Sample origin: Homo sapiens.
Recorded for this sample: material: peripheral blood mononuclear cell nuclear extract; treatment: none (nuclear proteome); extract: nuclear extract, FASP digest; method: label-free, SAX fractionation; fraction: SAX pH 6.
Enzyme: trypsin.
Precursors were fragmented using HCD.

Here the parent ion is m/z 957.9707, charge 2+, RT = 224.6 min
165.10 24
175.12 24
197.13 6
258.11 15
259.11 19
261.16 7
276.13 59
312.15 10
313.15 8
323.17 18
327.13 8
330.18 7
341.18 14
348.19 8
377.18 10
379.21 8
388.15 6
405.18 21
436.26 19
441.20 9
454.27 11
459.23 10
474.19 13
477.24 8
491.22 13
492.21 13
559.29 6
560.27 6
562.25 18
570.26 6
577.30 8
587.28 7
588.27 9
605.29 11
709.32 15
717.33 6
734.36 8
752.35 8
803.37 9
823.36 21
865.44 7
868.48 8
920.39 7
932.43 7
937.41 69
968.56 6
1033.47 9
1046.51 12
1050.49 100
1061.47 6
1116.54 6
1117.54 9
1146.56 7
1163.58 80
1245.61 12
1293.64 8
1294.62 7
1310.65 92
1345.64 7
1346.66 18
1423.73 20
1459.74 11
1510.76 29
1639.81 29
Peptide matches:
1) FQESLFIINNFANSDR (99%)
PTMs: none
Monoisotopic mass: 1913.9272 Da
Precursor error: -0.2 ppm
Matched intensity: 71%
Bond coverage: 13 of 15
Protein match: Dedicator of cytokinesis protein 11 (DOCK11, Q5JSL3)
Position in protein: 1547-1562
Precursor neutral mass: 1913.927 Da
Order not shown by the fragments: F1-Q2, S14-D15
Peaks accounted for: y1 175.12, internal QE 258.11, b2-NH3 259.11, internal LF 261.16, b2 276.13, internal SLF 348.19, y3 377.18, b3-NH3 388.15, b3 405.18, b4-H2O 474.19, y4 491.22, b4 492.21, y5 562.25, a5 577.30, b5-H2O 587.28, b5-NH3 588.27, b5 605.29, y6 709.32, b6-H2O 734.36, b6 752.35, y7 823.36, b7 865.44, y8-NH3 920.39, y8 937.41, y9-NH3 1033.47, y9 1050.49, y10-NH3 1146.56, y10 1163.58, y11 1310.65, y12 1423.73, y13 1510.76, y14 1639.81